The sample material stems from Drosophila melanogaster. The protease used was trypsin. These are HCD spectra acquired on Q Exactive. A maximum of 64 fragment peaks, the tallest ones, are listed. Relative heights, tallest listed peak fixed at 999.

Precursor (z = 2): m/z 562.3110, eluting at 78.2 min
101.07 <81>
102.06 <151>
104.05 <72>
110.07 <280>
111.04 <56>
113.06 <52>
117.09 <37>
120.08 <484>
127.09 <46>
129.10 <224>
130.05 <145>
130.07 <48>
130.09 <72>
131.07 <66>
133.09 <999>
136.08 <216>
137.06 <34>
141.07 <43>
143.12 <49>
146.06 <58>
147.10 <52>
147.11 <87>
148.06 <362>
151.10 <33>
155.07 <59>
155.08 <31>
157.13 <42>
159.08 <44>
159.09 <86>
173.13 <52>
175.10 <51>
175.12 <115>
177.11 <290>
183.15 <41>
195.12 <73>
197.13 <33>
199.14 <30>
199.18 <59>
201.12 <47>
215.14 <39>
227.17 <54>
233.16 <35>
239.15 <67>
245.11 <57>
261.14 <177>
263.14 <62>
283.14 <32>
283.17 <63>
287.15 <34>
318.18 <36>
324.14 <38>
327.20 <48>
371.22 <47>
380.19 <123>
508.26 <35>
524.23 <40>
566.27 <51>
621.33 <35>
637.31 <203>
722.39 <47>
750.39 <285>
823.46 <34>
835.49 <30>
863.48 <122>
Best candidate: LEHWALLLE, confident, 99%
Theoretical neutral mass: 1122.6073 Da; Precursor mass error: +0.1 ppm; Intensity explained: 33%; Cleavages seen: 6 of 8; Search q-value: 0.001; Source protein: Eukaryotic translation initiation factor 3 subunit C (eIF3c, A1ZAX1); Species: Drosophila melanogaster; Specificity: one end was not made by the enzyme; Order taken from the database: L1-H3
Peak assignments:
101.07 <81> none
102.06 <151> immonium E
104.05 <72> none
110.07 <280> immonium H
111.04 <56> none
113.06 <52> none
117.09 <37> none
120.08 <484> none
127.09 <46> none
129.10 <224> none
130.05 <145> y1-H2O
130.07 <48> none
130.09 <72> none
131.07 <66> none
133.09 <999> none
136.08 <216> none
137.06 <34> none
141.07 <43> none
143.12 <49> none
146.06 <58> none
147.10 <52> none
147.11 <87> none
148.06 <362> y1
151.10 <33> none
155.07 <59> none
155.08 <31> none
157.13 <42> none
159.08 <44> none
159.09 <86> immonium W
173.13 <52> none
175.10 <51> none
175.12 <115> none
177.11 <290> none
183.15 <41> none
195.12 <73> none
197.13 <33> none
199.14 <30> none
199.18 <59> none
201.12 <47> none
215.14 <39> a2
227.17 <54> none
233.16 <35> none
239.15 <67> none
245.11 <57> none
261.14 <177> y2
263.14 <62> none
283.14 <32> none
283.17 <63> none
287.15 <34> none
318.18 <36> none
324.14 <38> none
327.20 <48> none
371.22 <47> none
380.19 <123> b3
508.26 <35> HWAL internal
524.23 <40> EHWA internal
566.27 <51> b4
621.33 <35> none
637.31 <203> b5
722.39 <47> a6
750.39 <285> b6
823.46 <34> none
835.49 <30> a7
863.48 <122> b7